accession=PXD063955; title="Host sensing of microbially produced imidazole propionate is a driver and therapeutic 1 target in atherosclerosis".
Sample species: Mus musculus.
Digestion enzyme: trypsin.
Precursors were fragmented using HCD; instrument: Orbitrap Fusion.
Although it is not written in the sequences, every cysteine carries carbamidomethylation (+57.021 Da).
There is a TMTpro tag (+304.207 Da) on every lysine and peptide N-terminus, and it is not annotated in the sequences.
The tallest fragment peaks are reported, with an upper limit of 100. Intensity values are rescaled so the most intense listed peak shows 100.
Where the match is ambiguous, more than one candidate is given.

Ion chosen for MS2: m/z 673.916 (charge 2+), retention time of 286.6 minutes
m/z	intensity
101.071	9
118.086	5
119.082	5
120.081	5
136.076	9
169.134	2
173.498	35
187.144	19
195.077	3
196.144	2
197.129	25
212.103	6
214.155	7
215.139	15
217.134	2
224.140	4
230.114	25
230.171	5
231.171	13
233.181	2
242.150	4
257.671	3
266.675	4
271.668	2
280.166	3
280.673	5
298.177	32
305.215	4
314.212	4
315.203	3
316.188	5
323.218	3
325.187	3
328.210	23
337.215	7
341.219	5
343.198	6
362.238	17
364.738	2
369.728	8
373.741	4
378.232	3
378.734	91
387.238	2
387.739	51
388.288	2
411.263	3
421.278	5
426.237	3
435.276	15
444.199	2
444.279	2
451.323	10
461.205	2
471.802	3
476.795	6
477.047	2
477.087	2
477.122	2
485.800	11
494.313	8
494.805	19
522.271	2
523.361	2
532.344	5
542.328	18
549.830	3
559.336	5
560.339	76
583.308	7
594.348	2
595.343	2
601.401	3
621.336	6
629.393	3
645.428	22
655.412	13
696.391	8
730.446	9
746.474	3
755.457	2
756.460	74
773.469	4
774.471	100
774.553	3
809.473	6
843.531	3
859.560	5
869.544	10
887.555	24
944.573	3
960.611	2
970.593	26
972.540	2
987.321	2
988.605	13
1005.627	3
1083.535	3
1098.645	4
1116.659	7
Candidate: GPTITLTQIV
Assignment confidence: 0.99
Modifications: only the fixed ones
Explained intensity: 44%
Source protein: V-type proton ATPase subunit S1 (Atp6ap1, Q9R1Q9)
Precursor neutral mass: 1345.817 Da
Order taken from the database: P2-T3, I4-T5
Fragment annotation: 101.071 = imm(Q), 118.086 = y1, 231.171 = y2, 298.177 = int TIT-H2O, 305.215 = whole tag, 316.188 = int TIT, 325.187 = int LTQ-H2O, 341.219 = y3-H2O, 343.198 = int LTQ, 362.238 = b1, 532.344 = a3, 542.328 = b3-H2O, 560.339 = b3, 655.412 = b4-H2O, 746.474 = a5, 756.460 = b5-H2O, 774.471 = b5, 859.560 = a6, 869.544 = b6-H2O, 887.555 = b6, 960.611 = a7, 970.593 = b7-H2O, 988.605 = b7, 1098.645 = b8-H2O, 1116.659 = b8